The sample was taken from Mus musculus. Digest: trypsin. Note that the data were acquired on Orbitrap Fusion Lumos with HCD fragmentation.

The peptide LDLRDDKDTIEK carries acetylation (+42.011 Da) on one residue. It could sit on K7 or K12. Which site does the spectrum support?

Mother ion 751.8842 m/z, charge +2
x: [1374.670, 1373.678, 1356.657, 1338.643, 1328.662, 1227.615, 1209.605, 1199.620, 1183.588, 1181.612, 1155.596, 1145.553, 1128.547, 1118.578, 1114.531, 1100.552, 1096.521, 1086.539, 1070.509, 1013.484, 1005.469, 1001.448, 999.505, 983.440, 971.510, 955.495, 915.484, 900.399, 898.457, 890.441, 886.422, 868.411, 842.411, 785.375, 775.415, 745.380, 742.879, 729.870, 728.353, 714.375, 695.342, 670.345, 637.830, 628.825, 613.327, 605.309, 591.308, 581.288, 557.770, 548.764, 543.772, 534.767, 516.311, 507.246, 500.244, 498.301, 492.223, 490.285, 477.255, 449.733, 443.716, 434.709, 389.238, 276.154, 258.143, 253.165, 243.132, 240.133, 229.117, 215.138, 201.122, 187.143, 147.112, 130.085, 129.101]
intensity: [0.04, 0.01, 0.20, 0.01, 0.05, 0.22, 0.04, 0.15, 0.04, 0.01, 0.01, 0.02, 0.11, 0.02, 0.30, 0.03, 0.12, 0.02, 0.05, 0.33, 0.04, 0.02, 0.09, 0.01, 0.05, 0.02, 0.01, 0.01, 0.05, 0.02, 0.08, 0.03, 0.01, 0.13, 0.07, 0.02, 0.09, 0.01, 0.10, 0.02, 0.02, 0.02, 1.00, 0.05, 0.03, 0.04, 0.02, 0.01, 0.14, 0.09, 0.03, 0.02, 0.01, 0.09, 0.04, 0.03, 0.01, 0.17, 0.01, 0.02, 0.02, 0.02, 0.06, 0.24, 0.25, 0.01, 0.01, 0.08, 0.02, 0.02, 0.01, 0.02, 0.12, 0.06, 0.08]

Fits K7, not K12: y2 at 276.154, b8 at 1013.484 and b9 at 1114.531. The site is K7, and the peptide is written LDLRDDK(ac)DTIEK.

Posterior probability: 0.90
Ion assignments: y1-H2O 129.101; y1-NH3 130.085; y1 147.112; int(TI-CO) 187.143; a2 201.122; int(TI) 215.138; b2 229.117; int(IE) 243.132; y2-H2O 258.143; y2 276.154; y3 389.238; b7(2+) 449.733; y4 490.285; b4 498.301; int(DLRD) 500.244; b8(2+) 507.246; b9-H2O(2+) 548.764; b9(2+) 557.770; y9(2+) 581.288; y5 605.309; b5 613.327; y10-H2O(2+) 628.825; y10(2+) 637.830; y11(2+) 695.342; b6 728.353; p-H2O(2+) 742.879; y6 775.415; y7 890.441; b7 898.457; y8 1005.469; b8 1013.484; a9 1086.539; b9-H2O 1096.521; b9 1114.531; a10 1199.620; b10-H2O 1209.605; b10 1227.615; a11 1328.662; b11-H2O 1338.643; b11 1356.657